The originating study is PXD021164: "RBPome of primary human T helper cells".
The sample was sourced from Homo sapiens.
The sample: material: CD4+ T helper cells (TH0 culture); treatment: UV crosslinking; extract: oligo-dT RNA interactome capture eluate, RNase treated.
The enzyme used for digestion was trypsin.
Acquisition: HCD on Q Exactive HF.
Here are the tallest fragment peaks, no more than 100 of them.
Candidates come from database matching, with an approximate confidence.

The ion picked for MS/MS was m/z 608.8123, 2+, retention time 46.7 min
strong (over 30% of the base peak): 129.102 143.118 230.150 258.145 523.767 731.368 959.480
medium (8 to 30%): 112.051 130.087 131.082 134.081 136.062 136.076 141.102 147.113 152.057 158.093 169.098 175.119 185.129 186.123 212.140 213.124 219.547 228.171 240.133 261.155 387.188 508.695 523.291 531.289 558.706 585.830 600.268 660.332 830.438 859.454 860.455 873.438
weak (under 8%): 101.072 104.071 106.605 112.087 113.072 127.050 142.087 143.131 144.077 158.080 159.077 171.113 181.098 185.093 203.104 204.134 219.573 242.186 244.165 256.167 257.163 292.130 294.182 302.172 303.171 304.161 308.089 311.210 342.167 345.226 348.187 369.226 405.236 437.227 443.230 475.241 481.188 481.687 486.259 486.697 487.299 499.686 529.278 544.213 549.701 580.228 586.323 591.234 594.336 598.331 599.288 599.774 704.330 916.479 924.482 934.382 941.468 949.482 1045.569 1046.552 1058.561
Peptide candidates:
* (cam)-TVEVAEGEAVR - 0.80
Neutral mass: 1215.610 Da
Fragment assignments: 112.09: R-NH3 immonium | 131.08: a1 | 158.09: y1-NH3 | 159.08: b1 | 175.12: y1 | 230.15: a2 | 240.13: b2-H2O | 257.16: y2-NH3 | 258.15: b2 | 345.23: y3 | 387.19: b3 | 486.26: b4 | 531.29: y5 | 660.33: y6 | 731.37: y7 | 830.44: y8 | 941.47: y9-H2O | 959.48: y9